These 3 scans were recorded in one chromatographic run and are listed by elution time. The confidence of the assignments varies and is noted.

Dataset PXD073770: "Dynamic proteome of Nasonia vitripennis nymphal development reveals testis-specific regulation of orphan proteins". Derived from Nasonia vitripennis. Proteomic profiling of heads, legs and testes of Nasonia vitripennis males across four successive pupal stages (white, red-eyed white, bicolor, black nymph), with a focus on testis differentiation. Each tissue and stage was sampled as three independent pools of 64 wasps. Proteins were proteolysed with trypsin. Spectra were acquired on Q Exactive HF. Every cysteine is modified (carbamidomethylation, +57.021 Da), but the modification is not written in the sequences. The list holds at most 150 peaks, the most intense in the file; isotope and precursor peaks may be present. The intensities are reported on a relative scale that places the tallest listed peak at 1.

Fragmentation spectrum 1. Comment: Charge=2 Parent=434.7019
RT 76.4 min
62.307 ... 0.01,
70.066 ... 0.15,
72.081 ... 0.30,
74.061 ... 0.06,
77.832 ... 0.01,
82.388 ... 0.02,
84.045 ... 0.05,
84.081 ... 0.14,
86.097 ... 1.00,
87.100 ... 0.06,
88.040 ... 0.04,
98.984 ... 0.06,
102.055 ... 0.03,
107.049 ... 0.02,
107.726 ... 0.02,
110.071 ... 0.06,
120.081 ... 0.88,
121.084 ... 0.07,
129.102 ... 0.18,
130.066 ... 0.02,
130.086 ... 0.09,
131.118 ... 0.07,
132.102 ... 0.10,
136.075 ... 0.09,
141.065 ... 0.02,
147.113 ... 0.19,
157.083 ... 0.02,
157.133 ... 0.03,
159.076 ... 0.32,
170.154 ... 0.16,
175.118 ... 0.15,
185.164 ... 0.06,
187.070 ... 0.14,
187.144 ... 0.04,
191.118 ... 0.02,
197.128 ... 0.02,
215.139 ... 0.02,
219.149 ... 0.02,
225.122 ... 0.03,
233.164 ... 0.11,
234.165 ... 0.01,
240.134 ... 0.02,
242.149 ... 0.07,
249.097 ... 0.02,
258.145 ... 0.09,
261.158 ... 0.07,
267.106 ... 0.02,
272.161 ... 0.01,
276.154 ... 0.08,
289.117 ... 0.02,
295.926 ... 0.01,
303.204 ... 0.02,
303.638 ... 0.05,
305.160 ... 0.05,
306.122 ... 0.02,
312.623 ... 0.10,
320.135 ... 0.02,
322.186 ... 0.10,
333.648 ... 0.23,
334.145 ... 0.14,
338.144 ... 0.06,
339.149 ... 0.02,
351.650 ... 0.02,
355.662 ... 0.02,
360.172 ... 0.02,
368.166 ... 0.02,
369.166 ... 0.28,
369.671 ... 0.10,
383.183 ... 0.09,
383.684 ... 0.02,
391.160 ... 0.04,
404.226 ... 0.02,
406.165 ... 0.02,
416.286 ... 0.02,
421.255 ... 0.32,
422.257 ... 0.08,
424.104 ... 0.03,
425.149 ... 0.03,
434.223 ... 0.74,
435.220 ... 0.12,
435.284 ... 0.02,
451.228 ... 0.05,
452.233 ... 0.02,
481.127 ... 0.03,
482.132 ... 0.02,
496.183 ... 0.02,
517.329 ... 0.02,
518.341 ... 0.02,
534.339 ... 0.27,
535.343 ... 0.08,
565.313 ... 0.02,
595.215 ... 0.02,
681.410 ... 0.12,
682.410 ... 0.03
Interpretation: none found

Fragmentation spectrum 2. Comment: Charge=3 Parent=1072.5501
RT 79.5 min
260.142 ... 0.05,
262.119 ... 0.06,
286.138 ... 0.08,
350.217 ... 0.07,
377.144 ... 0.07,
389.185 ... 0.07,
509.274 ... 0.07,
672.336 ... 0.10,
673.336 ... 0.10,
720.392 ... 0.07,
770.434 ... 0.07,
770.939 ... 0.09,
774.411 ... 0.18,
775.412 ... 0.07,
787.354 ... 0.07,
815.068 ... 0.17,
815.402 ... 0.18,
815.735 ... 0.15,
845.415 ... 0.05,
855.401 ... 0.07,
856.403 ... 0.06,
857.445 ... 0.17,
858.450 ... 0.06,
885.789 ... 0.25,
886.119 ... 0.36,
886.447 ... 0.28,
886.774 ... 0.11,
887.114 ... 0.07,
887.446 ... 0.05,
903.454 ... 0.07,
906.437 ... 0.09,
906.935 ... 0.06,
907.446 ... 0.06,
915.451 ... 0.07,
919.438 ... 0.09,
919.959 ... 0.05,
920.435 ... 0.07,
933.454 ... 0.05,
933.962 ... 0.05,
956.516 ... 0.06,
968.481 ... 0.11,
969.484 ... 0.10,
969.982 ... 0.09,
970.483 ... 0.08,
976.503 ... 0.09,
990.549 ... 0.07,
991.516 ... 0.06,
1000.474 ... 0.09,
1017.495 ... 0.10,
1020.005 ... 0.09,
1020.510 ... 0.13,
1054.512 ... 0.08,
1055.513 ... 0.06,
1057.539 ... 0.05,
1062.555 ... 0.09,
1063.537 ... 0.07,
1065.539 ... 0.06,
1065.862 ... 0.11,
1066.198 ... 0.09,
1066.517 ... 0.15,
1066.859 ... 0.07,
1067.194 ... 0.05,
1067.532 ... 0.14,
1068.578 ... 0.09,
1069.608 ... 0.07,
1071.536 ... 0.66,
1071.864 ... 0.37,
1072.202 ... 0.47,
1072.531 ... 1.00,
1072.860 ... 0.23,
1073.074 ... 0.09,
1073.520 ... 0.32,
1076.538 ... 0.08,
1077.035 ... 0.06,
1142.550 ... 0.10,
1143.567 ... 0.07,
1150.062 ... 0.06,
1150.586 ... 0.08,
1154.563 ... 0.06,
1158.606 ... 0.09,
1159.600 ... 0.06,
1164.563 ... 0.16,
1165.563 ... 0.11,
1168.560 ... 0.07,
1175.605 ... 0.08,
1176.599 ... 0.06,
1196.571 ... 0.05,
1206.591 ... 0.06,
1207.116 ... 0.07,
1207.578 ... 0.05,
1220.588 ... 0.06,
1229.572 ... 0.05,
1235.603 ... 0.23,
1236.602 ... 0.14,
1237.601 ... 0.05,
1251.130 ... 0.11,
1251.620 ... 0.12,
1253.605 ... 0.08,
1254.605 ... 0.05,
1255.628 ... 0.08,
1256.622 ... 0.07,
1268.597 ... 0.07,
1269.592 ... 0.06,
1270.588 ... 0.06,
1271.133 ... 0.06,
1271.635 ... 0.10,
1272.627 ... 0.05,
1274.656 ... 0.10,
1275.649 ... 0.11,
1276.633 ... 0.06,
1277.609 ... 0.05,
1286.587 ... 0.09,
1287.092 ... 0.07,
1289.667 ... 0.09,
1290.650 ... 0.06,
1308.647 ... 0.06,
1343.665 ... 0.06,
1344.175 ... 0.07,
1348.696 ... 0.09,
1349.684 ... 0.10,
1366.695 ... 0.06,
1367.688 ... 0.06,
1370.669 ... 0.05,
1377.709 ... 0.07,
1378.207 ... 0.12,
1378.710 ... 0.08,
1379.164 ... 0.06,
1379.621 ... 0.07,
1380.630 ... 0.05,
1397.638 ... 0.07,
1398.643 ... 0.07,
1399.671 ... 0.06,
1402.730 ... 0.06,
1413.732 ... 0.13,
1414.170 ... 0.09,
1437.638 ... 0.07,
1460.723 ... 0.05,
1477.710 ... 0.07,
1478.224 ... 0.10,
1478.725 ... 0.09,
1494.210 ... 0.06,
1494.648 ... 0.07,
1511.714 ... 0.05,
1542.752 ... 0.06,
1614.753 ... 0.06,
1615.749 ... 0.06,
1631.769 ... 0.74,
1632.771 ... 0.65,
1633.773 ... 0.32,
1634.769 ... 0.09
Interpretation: not identified

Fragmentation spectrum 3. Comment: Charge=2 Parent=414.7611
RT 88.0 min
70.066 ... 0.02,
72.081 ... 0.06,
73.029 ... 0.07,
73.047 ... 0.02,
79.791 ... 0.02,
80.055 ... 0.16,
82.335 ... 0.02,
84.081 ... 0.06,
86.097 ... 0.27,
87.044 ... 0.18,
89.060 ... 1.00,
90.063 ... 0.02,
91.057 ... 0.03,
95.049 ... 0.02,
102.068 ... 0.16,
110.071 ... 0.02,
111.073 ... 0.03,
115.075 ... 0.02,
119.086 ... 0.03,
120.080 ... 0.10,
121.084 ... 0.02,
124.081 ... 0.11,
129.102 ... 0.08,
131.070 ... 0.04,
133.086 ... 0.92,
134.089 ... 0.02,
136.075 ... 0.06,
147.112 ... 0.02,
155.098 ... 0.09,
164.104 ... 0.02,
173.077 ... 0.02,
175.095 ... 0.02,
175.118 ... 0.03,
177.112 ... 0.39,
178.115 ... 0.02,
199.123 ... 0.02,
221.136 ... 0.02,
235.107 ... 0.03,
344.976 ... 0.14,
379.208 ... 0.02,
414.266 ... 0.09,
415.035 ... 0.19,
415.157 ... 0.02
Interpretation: no confident match